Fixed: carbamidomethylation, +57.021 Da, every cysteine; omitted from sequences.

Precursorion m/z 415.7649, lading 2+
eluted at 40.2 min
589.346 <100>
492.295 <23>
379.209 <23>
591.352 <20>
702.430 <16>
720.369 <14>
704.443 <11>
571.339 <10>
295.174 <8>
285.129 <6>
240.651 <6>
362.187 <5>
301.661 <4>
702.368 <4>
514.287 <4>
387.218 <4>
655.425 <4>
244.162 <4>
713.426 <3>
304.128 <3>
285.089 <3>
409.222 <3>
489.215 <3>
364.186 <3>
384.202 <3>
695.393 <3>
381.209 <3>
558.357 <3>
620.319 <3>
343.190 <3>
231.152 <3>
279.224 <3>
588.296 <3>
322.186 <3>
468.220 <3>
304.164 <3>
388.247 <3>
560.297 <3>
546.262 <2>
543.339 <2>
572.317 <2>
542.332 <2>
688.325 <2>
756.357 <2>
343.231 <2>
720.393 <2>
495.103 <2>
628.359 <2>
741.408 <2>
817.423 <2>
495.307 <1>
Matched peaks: y5(2+) (295.174), y2 (322.186), y3-17 (362.187), y3 (379.209), y4 (492.295), y5-17 (572.317), y5 (589.346), y6 (702.430)
Peptide candidates:
  KLPLGFR, 0.99
Modified residues: none | Mass error: -2.6 ppm | Intensity explained: 52% | Bonds covered: 5 of 6 | Protein's organism: Flavobacterium johnsoniae | Precursor neutral mass: 829.515 Da | Termini: one end was not made by the enzyme | Order taken from the database: F6-R7

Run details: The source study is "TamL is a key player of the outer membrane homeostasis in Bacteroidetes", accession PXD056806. The biological source of the sample is Flavobacterium johnsoniae. Recorded for this sample: medium: CYE medium. The protein sample was treated with trypsin for digestion. Note that the instrument was timsTOF Pro.